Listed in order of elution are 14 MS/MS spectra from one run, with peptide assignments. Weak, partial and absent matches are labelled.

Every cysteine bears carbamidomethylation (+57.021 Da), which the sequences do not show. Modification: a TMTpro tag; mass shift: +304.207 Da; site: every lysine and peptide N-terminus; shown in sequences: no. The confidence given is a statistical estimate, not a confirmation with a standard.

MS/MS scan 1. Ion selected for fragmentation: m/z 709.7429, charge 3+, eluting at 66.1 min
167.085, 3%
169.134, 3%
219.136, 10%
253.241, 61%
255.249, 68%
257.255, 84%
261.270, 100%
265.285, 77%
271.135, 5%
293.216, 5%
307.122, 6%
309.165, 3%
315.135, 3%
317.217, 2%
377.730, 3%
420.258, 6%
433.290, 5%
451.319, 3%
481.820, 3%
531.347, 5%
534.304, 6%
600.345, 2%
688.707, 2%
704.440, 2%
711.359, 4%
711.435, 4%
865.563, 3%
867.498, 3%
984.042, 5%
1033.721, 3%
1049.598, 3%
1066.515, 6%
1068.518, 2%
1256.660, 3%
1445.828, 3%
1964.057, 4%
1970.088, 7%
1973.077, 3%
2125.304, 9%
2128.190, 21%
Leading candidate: GAKPVPGDDCAK
Assignment confidence: 0.50
Competing matches: none close
Annotation: [(451.319, "y1"), (1066.515, "y7"), (865.563, "b3"), (433.290, "b3++"), (481.820, "b4++"), (531.347, "b5++"), (1445.828, "b9")]

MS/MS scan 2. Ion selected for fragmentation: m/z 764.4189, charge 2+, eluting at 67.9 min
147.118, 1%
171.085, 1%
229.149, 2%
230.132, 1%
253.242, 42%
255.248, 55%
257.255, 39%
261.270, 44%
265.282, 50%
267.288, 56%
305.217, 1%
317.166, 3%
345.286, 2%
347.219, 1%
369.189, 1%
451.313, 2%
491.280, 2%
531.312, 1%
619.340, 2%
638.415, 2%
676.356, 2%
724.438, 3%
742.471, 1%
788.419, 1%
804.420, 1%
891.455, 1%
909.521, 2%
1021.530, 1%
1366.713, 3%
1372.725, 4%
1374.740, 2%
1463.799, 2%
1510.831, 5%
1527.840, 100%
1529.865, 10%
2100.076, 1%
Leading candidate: ADQGQSWK
Assignment confidence: 0.85
Competing matches: none close
Bond coverage: 6 of 7
Annotation: [(451.313, "y1"), (724.438, "y3"), (909.521, "y5"), (491.280, "b2"), (619.340, "b3"), (676.356, "b4"), (804.420, "b5"), (891.455, "b6"), (1527.840, "prec"), (305.217, "tag ion")]

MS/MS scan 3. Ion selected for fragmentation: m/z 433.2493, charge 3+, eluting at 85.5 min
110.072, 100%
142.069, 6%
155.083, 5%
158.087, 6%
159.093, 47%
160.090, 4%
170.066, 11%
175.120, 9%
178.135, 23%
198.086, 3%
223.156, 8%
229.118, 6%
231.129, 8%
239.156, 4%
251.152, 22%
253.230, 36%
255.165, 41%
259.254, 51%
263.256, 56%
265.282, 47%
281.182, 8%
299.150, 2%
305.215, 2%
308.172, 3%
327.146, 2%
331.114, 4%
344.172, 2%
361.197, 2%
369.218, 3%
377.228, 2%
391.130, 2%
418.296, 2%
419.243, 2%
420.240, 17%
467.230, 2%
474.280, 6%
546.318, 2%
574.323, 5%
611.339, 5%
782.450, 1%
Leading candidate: DPGLHIWR
Assignment confidence: 0.85
Competing matches: none close
Bond coverage: 5 of 7
Annotation: [(175.120, "y1"), (361.197, "y2"), (474.280, "y3"), (611.339, "y4"), (420.240, "b1"), (344.172, "y2-NH3"), (546.318, "a3"), (308.172, "int. GLH"), (110.072, "imm. H"), (159.093, "imm. W"), (305.215, "tag ion")]

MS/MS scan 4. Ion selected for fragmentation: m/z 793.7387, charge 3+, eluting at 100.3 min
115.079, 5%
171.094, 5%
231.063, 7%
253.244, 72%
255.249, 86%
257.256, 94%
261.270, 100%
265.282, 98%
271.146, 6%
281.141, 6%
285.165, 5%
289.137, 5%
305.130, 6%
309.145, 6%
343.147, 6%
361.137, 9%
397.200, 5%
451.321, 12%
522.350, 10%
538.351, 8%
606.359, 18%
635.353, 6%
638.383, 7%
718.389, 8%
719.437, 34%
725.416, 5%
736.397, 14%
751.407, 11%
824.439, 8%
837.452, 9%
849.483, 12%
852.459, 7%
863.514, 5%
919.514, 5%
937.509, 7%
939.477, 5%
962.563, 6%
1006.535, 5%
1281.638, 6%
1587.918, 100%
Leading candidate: GPFIMSSSTSAANGNDSK
Assignment confidence: 0.90
Competing matches: none close
Bond coverage: 6 of 17
Annotation: [(451.321, "y1"), (538.351, "y2"), (824.439, "y5"), (606.359, "b3"), (719.437, "b4"), (937.509, "b6"), (1006.535, "b7-H2O"), (1281.638, "b10-H2O")]

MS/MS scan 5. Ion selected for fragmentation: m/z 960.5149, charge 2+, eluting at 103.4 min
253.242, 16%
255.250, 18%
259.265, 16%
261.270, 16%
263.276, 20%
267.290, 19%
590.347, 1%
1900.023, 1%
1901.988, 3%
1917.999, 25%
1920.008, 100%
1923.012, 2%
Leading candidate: GIDGNGFSLGCSK
Assignment confidence: 0.60
Competing matches: none close
Annotation: [(590.347, "b3"), (1920.008, "prec")]

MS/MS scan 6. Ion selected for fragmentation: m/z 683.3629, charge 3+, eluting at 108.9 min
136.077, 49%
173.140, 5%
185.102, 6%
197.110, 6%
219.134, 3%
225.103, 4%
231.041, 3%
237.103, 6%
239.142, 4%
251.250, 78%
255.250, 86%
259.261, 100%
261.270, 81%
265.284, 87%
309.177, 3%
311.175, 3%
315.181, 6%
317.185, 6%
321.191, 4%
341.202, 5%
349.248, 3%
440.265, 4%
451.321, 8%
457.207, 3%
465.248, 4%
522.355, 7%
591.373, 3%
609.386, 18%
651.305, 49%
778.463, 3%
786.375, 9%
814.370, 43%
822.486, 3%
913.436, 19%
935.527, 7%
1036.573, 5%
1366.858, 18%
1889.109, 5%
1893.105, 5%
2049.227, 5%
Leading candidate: CADYVVTGT[-18.0106]WSAK
Assignment confidence: 0.70
Competing matches: CADYVVT[-18.0106]GTWSAK - 0.15
Positional isomers that this scan does not fully resolve.
Annotation under the best match: [(451.321, "y1"), (522.355, "y2"), (609.386, "y3"), (935.527, "y6"), (1036.573, "y7"), (465.248, "b1"), (651.305, "b3"), (814.370, "b4"), (913.436, "b5"), (591.373, "y3-H2O"), (786.375, "a4"), (136.077, "imm. Y")]

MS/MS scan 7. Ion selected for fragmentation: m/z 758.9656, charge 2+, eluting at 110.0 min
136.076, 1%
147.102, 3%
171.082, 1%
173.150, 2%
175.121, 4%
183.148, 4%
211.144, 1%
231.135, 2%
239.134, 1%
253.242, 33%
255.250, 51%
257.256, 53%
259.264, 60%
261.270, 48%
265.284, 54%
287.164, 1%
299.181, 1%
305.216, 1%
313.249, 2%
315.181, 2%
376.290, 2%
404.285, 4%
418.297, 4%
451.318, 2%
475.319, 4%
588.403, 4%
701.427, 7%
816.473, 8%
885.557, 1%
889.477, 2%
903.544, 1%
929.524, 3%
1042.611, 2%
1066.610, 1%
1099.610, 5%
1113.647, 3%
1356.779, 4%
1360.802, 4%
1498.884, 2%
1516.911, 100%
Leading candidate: VAIIDSYK
Assignment confidence: 0.85
Competing matches: none close
Bond coverage: 5 of 7
Annotation: [(451.318, "y1"), (929.524, "y5"), (1042.611, "y6"), (1113.647, "y7"), (404.285, "b1"), (475.319, "b2"), (588.403, "b3"), (903.544, "b6"), (1066.610, "b7"), (376.290, "a1"), (136.076, "imm. Y"), (305.216, "tag ion")]

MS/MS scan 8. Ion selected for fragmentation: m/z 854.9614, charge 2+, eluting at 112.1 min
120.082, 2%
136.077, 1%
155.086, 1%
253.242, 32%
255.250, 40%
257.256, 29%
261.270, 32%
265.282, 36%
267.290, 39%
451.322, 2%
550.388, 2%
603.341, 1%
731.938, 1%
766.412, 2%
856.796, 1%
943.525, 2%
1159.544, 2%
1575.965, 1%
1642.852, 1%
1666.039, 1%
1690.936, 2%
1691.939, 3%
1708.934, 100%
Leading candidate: PNSYFMDVK
Assignment confidence: 0.80
Competing matches: none close
Annotation: [(451.322, "y1"), (550.388, "y2"), (943.525, "y5"), (603.341, "b3"), (766.412, "b4"), (1159.544, "b7"), (1708.934, "prec"), (120.082, "imm. F"), (136.077, "imm. Y")]

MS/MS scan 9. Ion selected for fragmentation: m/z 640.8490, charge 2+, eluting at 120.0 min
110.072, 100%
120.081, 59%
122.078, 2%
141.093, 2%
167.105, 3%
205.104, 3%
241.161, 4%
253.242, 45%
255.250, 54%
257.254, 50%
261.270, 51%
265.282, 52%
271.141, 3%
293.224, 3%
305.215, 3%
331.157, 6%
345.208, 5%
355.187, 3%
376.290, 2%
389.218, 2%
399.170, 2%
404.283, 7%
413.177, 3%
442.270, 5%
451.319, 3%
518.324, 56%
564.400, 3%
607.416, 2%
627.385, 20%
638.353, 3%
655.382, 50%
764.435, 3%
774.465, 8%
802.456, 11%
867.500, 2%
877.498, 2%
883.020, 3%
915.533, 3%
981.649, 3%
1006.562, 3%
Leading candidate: VNHFIAEF
Assignment confidence: 0.95
Competing matches: none close
Bond coverage: 5 of 7
Annotation: [(404.283, "b1"), (518.324, "b2"), (655.382, "b3"), (802.456, "b4"), (915.533, "b5"), (638.353, "b3-NH3"), (376.290, "a1"), (627.385, "a3"), (110.072, "imm. H"), (120.081, "imm. F"), (305.215, "tag ion")]

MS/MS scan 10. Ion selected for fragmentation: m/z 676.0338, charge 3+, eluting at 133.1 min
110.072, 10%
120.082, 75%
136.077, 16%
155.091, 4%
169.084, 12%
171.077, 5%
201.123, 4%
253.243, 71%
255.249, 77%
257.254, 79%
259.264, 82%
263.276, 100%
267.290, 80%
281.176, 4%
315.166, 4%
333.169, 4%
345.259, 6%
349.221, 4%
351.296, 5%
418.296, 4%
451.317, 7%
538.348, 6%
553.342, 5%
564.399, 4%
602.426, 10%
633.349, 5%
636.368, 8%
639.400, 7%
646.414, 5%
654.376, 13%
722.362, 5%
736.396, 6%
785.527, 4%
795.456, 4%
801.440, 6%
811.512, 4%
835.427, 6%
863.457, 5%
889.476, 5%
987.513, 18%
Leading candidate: TFTFADLAESTSK
Assignment confidence: 0.70
Competing matches: none close
Annotation: [(451.317, "y1"), (538.348, "y2"), (639.400, "y3"), (654.376, "b3"), (801.440, "b4"), (987.513, "b6"), (636.368, "b3-H2O"), (120.082, "imm. F")]

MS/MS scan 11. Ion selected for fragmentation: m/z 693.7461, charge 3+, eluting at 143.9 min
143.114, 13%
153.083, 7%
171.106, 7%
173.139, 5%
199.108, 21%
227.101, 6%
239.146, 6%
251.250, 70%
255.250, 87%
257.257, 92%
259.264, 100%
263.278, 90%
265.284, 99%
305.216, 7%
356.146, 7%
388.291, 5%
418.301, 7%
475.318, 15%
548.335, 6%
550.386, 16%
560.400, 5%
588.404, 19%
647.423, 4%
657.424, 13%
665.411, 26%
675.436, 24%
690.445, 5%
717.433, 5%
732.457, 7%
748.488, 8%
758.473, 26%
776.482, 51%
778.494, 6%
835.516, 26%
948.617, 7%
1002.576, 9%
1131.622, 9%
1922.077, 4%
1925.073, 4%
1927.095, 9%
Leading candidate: LGISTPEELGLDKV
Assignment confidence: 0.99
Competing matches: none close
Bond coverage: 11 of 13
Annotation: [(550.386, "y2"), (665.411, "y3"), (778.494, "y4"), (835.516, "y5"), (948.617, "y6"), (418.301, "b1"), (475.318, "b2"), (588.404, "b3"), (675.436, "b4"), (776.482, "b5"), (1002.576, "b7"), (1131.622, "b8"), (657.424, "b4-H2O"), (758.473, "b5-H2O"), (560.400, "a3"), (748.488, "a5"), (356.146, "int. PEE"), (305.216, "tag ion")]

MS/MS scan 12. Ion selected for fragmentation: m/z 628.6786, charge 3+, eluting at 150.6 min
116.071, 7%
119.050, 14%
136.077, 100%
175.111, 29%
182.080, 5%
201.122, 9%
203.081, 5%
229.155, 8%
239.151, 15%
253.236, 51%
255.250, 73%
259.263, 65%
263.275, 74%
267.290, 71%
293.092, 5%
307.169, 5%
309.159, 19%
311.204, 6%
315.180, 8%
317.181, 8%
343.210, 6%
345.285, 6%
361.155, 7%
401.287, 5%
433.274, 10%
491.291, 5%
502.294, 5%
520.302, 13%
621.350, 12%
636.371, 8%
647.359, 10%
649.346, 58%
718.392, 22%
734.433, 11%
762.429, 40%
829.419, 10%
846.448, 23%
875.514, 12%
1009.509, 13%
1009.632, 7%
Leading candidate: QSEILYQAMDIIR
Assignment confidence: 0.99
Competing matches: none close
Bond coverage: 9 of 12
Annotation: [(401.287, "y3"), (647.359, "y5"), (718.392, "y6"), (846.448, "y7"), (1009.509, "y8"), (433.274, "b1"), (520.302, "b2"), (649.346, "b3"), (762.429, "b4"), (875.514, "b5"), (315.180, "y5-H2O++"), (829.419, "y7-NH3"), (502.294, "b2-H2O"), (621.350, "a3"), (734.433, "a4"), (136.077, "imm. Y")]

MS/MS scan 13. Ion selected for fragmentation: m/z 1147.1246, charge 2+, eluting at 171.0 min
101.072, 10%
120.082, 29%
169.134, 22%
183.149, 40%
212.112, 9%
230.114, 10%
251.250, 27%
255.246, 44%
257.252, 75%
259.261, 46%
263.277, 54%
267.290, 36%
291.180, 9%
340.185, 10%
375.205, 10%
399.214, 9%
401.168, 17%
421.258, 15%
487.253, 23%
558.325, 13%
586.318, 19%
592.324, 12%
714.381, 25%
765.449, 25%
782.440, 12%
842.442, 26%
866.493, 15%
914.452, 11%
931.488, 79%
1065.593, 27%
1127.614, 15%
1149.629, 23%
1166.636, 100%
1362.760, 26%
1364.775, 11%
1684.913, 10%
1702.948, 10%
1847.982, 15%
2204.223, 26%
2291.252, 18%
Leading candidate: LEAFTQATPVPLEFVQQA
Assignment confidence: 0.85
Competing matches: none close
Bond coverage: 6 of 17
Annotation: [(931.488, "y8"), (1127.614, "y10"), (765.449, "b4"), (866.493, "b5"), (1065.593, "b7"), (1166.636, "b8"), (1362.760, "b10"), (2204.223, "b17"), (914.452, "y8-NH3"), (1149.629, "b8-NH3"), (1684.913, "b13-NH3"), (340.185, "int. PLE"), (375.205, "int. FVQ"), (487.253, "int. PLEF"), (714.381, "int. PLEFVQ"), (101.072, "imm. Q"), (120.082, "imm. F")]

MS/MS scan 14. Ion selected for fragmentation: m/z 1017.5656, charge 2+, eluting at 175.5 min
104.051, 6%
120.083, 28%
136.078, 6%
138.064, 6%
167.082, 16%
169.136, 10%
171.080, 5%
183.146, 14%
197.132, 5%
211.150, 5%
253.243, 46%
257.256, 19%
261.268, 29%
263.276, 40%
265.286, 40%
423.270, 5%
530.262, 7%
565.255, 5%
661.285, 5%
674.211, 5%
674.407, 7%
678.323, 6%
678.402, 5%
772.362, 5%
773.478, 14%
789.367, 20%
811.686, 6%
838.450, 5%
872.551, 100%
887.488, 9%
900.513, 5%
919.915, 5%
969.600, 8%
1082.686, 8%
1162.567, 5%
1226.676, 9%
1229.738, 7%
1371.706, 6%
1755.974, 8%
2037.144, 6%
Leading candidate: QLQVVPLFGDMQIEL
Assignment confidence: 0.80
Competing matches: none close
Annotation: [(1162.567, "y10"), (674.407, "b3"), (773.478, "b4"), (872.551, "b5"), (969.600, "b6"), (1082.686, "b7"), (1229.738, "b8"), (1755.974, "b13-H2O"), (104.051, "imm. M"), (120.083, "imm. F")]

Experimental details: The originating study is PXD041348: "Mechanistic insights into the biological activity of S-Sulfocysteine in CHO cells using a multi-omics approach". The sample originates from Cricetulus griseus. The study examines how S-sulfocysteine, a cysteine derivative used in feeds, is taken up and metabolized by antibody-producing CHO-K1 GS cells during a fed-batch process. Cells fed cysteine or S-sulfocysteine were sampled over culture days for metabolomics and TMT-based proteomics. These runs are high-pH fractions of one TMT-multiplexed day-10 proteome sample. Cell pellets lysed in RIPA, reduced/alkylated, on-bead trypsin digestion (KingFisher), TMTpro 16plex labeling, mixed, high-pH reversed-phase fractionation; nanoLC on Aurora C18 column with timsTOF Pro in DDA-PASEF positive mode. The sample: run type: fraction series; strain: CHO-K1 GS; material: cells; extract: tryptic peptides, high pH reversed-phase fraction; fraction: fraction 3. Protease for the digest: trypsin. Instrument | timsTOF Pro.